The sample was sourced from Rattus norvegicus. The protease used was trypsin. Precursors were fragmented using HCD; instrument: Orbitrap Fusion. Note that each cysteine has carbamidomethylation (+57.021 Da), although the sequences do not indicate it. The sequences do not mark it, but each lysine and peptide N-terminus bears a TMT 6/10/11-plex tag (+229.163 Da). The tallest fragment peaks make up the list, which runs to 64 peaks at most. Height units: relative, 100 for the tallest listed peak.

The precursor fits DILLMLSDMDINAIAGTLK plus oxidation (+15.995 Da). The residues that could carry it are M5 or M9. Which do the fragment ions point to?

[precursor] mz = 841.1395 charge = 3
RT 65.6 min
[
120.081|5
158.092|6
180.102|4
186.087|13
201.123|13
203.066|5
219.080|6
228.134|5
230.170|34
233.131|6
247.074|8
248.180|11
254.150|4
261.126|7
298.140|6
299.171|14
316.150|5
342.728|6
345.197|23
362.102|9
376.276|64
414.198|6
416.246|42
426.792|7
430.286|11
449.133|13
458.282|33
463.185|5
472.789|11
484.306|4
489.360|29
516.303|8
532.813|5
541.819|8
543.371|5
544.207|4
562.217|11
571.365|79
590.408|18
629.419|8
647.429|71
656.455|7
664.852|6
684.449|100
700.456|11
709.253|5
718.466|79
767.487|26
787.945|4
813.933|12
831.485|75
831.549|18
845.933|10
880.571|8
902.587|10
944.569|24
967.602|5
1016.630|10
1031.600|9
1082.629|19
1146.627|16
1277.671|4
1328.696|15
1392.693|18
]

The site that agrees with b5 at 831.485, b6 at 944.569 and b8 at 1146.627 is M5 and not M9. Modified at M5: DILLM[+15.9949]LSDMDINAIAGTLK.

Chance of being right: 0.99
Ion assignments:
int. NA-CO: 158.09
int. NA: 186.09
int. LS: 201.12
int. SD: 203.07
int. DM-CO: 219.08
int. IN: 228.13
tag ion: 230.17
int. LM[+15.9949]-CO: 233.13
int. DM: 247.07
int. LM[+15.9949]: 261.13
int. LSD-H2O: 298.14
int. INA: 299.17
int. LSD: 316.15
b1: 345.20
int. DMD: 362.10
y1: 376.28
int. DINA: 414.20
a2: 430.29
int. SDMD: 449.13
b2: 458.28
int. M[+15.9949]LSD: 463.19
y2: 489.36
a3: 543.37
b3: 571.37
y3: 590.41
y4-H2O: 629.42
y4: 647.43
a4: 656.46
b4: 684.45
y5-H2O: 700.46
y5: 718.47
b5-CH4SO: 767.49
b5: 831.49
y6: 831.55
b6-CH4SO: 880.57
y7: 902.59
b6: 944.57
b7-CH4SO: 967.60
y8: 1016.63
b7: 1031.60
b8-CH4SO: 1082.63
b8: 1146.63
b9: 1277.67
b10-CH4SO: 1328.70
b10: 1392.69